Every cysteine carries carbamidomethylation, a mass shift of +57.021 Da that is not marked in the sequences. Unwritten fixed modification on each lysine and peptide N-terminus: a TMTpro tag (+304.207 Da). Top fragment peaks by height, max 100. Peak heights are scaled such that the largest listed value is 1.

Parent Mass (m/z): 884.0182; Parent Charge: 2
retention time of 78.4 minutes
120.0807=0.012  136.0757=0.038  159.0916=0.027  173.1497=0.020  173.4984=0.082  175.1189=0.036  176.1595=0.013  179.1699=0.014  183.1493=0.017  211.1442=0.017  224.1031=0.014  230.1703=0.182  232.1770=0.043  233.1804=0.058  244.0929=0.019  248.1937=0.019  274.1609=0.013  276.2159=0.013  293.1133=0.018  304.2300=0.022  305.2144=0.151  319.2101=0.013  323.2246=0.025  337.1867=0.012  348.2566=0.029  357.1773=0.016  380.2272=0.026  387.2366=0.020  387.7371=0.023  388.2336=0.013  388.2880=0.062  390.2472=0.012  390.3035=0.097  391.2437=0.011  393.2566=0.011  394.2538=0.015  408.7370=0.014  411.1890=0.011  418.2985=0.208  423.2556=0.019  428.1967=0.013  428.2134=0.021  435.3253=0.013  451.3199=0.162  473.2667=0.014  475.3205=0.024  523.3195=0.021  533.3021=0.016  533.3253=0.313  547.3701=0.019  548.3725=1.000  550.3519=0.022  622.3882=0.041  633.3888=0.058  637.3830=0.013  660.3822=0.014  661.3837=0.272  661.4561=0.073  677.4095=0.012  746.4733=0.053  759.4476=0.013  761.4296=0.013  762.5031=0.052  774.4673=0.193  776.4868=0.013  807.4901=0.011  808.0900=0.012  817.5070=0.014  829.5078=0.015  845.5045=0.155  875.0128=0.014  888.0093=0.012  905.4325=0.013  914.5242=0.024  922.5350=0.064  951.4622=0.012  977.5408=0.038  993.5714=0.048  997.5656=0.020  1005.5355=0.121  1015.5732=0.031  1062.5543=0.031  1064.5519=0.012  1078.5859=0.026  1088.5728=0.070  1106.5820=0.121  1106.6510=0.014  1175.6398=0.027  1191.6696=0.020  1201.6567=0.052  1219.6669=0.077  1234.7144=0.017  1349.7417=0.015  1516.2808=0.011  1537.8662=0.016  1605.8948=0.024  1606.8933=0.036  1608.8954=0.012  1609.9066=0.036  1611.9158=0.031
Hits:
* LDQLACTLPK (99%)
Formula: C66[13C]14H137N15[15N]4O22S; Precursor error: -2.2 ppm; Intensity explained: 69%; Bond coverage: 9 of 9; Protein's organism: Rattus norvegicus; Measured neutral mass: 1766.022 Da
Fragment assignments: y1 at 451.32, y2 at 548.37, y3 at 661.46, y4 at 762.50, y5 at 922.54, y6 at 993.57, y7 at 1106.65, y8 at 1234.71, y9 at 1349.74, b1 at 418.30, b2 at 533.33, b3 at 661.38, b4 at 774.47, b5 at 845.50, b6 at 1005.54, b7 at 1106.58, b8 at 1219.67, b7-H2O at 1088.57, b8-H2O at 1201.66, a1 at 390.30, a3 at 633.39, a4 at 746.47, a5 at 817.51, a6 at 977.54, a7 at 1078.59, a8 at 1191.67, parent-H2O²⁺ at 875.01, internal LP-CO at 183.15, internal LP at 211.14, internal DQ at 244.09, internal DQL at 357.18, internal DQLA at 428.21, intact tag at 305.21

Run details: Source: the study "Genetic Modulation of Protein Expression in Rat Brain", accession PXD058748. Source species: Rattus norvegicus. The sample: material: whole brain. The enzyme used for digestion was trypsin. Fragmentation: HCD; instrument: Orbitrap Fusion.